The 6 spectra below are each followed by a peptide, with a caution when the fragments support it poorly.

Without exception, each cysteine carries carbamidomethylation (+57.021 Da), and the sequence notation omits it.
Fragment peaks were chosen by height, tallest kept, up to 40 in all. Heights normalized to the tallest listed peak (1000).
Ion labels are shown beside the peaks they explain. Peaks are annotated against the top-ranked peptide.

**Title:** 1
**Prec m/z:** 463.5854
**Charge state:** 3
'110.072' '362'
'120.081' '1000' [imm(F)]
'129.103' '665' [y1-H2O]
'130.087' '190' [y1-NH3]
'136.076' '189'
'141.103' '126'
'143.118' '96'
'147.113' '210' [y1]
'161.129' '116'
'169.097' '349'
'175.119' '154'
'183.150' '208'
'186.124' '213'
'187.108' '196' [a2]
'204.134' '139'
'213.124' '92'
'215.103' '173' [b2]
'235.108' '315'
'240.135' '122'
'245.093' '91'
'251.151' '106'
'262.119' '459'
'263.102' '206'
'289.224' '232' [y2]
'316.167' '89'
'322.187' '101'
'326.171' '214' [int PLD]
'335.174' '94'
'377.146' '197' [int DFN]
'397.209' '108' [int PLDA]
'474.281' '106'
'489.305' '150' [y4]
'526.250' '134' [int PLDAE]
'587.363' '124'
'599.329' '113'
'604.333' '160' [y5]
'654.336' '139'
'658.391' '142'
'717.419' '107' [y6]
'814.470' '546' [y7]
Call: VDFNVPLDAEK[+14.0157]K
Reliability: moderate, 70%
Also possible: VDFNVPLDAE[+14.0157]KK [very weak, 20%]
Same sequence; the site is what is uncertain.

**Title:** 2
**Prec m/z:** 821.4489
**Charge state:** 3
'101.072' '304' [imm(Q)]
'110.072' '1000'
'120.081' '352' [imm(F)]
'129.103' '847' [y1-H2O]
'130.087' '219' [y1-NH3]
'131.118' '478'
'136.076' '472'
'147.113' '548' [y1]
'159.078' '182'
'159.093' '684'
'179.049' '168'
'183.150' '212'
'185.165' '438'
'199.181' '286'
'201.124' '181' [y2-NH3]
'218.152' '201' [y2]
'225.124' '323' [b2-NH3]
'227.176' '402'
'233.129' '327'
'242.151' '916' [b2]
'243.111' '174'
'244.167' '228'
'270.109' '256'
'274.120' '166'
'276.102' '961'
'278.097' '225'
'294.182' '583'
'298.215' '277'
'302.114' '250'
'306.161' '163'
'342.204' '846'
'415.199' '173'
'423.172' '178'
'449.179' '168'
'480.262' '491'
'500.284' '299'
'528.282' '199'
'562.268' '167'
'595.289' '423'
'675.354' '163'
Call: LQINQSIIFCNSTNRVELLAK picked at isotope +1
Reliability: weak, 55%

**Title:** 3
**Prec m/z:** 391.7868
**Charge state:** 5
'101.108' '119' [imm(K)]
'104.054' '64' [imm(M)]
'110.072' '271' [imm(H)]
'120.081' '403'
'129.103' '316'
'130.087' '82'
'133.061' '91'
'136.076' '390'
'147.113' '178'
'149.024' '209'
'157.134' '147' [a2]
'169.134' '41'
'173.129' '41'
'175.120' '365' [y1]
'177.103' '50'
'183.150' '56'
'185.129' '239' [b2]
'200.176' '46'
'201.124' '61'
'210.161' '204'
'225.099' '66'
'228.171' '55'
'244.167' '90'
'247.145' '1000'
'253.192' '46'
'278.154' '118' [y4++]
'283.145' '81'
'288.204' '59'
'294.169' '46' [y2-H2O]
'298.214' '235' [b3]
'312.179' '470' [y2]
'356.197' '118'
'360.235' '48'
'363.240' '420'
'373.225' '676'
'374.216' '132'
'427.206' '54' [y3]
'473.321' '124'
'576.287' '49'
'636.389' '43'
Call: LAIMVDCSHGNSNKDHR picked at isotope +1
Reliability: strong, 85%
Modified residues: only the fixed ones
Monoisotopic mass: 1952.8945 Da
Bond coverage: 6 of 16
Order not fixed by the main ion series: L1-A2, M4-N13

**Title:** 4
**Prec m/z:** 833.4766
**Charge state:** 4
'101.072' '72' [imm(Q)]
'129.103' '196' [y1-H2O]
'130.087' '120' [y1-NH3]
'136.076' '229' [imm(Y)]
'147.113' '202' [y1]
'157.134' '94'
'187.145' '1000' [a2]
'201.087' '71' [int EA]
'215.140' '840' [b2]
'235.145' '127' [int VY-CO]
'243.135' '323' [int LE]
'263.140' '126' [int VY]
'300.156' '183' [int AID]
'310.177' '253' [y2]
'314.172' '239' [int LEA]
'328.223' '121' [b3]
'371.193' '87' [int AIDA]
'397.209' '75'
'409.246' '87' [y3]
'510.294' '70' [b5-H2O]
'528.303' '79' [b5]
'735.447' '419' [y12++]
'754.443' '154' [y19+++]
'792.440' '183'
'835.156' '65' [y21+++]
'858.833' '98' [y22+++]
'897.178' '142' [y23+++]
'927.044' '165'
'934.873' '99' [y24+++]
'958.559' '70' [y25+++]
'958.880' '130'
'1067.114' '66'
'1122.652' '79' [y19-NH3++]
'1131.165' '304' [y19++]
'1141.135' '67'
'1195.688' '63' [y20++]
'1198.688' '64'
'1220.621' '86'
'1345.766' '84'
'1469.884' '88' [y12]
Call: TLLEAIDAIEPPKRPTDKPLRLPLQDVYK picked at isotope +1
Reliability: weak, 40%

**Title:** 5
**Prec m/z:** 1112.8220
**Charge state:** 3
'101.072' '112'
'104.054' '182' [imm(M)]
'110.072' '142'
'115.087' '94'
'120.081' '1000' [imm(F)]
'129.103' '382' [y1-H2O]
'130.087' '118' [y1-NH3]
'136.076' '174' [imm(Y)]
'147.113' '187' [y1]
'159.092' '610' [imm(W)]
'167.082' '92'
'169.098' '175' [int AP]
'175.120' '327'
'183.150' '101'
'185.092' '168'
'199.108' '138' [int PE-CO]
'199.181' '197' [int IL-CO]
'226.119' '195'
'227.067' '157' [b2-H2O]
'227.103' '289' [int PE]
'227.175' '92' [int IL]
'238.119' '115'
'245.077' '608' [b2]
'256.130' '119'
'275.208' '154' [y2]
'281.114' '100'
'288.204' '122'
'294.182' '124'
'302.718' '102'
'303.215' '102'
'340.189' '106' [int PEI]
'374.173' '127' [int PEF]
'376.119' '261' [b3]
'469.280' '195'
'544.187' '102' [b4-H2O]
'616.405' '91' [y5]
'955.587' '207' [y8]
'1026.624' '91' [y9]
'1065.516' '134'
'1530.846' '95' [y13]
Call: EDMWYGSTTSTFCGT[+79.9663]PEFMAPEILLDKK picked at isotope +2
Reliability: weak, 40%
Also possible: EDMWY[+79.9663]GSTTSTFCGTPEFMAPEILLDKK picked at isotope +2 [very weak, 15%]; EDMWYGS[+79.9663]TTSTFCGTPEFMAPEILLDKK picked at isotope +2 [very weak, 10%]; EDMWYGSTTS[+79.9663]TFCGTPEFMAPEILLDKK picked at isotope +2 [very weak, 5%]
Same sequence; the site is what is uncertain.

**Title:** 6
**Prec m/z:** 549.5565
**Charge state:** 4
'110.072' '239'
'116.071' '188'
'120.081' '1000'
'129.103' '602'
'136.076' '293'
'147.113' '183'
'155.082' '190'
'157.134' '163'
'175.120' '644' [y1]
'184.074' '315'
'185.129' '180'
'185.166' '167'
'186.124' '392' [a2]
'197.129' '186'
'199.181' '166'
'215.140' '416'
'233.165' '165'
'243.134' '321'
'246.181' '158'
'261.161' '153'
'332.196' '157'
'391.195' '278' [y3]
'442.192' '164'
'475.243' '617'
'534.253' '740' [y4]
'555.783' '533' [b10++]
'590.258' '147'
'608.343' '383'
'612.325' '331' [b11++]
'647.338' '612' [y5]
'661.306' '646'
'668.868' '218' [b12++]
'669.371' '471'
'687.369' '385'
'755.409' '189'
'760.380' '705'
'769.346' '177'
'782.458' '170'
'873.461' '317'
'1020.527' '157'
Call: NVKGPVREDDILVLLE[+14.0157]SER
Reliability: weak, 40%

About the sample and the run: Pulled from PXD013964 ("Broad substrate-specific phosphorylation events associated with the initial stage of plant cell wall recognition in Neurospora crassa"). Taxonomy: Neurospora crassa. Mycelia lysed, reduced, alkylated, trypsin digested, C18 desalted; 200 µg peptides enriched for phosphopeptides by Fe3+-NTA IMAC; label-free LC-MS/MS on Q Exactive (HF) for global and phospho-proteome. The sample was digested using trypsin.